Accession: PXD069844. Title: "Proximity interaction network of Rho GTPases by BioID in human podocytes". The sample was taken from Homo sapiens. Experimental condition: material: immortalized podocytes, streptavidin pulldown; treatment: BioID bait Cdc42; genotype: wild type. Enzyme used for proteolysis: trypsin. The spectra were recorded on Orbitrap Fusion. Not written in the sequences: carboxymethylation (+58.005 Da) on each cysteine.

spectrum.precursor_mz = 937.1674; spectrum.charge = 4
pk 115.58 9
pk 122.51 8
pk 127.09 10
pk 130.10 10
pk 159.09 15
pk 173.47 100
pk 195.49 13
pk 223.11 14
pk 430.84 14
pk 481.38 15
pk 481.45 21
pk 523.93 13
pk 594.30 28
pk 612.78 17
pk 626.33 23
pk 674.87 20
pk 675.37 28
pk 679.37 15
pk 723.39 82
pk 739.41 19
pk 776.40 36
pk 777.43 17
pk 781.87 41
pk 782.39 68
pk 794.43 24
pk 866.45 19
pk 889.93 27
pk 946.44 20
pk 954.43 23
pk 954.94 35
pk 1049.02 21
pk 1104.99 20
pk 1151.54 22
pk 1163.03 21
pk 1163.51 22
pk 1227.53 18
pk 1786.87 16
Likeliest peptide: ASAGHAVSIAQDDAGADDWETDPDFVNDVSEKEQR [uncertain]
Neutral mass: 3744.640 Da
Interpreted peaks:
* 159.09 = immonium W
* 594.30 = b7
* 776.40 = y6
* 781.87 = y13++
* 794.43 = b9
* 889.93 = y15++
* 954.43 = y16++
* 954.94 = y16++ 13C
* 1104.99 = y18++